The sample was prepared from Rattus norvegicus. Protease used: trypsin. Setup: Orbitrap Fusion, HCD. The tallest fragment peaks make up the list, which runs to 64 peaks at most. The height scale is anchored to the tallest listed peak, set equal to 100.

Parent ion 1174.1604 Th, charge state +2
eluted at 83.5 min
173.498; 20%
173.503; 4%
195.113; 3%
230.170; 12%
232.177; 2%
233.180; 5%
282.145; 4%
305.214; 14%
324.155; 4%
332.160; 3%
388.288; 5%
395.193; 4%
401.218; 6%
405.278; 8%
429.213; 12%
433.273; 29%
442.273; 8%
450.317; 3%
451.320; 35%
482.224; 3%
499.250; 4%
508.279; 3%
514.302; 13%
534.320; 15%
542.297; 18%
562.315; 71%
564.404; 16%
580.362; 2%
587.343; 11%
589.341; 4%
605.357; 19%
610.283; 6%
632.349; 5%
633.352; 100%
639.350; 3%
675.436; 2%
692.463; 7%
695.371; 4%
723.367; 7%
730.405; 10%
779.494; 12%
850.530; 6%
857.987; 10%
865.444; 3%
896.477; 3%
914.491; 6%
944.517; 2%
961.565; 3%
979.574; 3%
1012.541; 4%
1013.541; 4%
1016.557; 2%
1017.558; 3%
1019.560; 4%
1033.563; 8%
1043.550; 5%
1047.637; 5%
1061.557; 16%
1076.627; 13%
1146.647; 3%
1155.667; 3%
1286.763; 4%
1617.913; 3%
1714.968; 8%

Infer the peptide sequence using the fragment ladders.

Neutral precursor mass: 2346.306 Da, from m/z 1174.1604 at charge 2+.

y ions in order from the C-terminus, measured from water plus a proton (19.018):
y1 451.320: +432.302 = K(+304.21)
y2 564.404: +113.084 = L/I
y3 692.463: +128.059 = Q
y4 779.494: +87.031 = S
y5 850.530: +71.036 = A
y6 979.574: +129.044 = E
y7 1076.627: +97.053 = P
y9 1286.763: +210.136 = perhaps L/I + P (order unknown)
y 1617.913: +331.150 = an unresolved gap
y 1714.968: +97.055 = P
Last y ion to MH+: 632.35 = an unresolved gap

We read the b series from the N-terminus, starting from a proton (1.007):
b1 433.273: +432.266 = Q with the terminal +304.21
b2 562.315: +129.042 = E
b3 633.352: +71.037 = A
b4 730.405: +97.053 = P
b6 914.491: +184.086 = perhaps P + S (order unknown)
b7 1061.557: +147.066 = F

Partial sequence: [TMTpro]-QEAP{184.086}F{210.136}PEASQLK[TMTpro]. L = Leu or Ile.

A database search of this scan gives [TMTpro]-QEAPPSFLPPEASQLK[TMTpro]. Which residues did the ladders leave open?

184.086: PS, 184.085 by calculation
210.136: LP, 210.137 by calculation
Total: 2346.308 Da calculated, 2346.306 Da from the precursor.

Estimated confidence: 99%
Annotation:
633.352,b3
562.315,b2
451.320,y1
433.273,b1
605.357,a3
542.297,internal PPSFL
1061.557,b7
564.404,y2
534.320,a2
305.214,tag ion
1076.627,y7
779.494,y4
429.213,internal PPSF
587.343,y8²⁺
857.987,y13²⁺
730.405,b4
405.278,a1
1714.968,y13
1033.563,a7
692.463,y3
610.283,internal PPEASQ
850.530,y5
914.491,b6
1043.550,b7-H2O
1286.763,y9
324.155,internal PPE
282.145,internal PPS
395.193,internal EAPP
332.160,internal PSF
979.574,y6
1155.667,y8-H2O
896.477,b6-H2O
639.350,internal PPSFLP
1617.913,y12
961.565,y6-H2O
195.113,internal PP
482.224,internal PPEAS
675.436,y3-NH3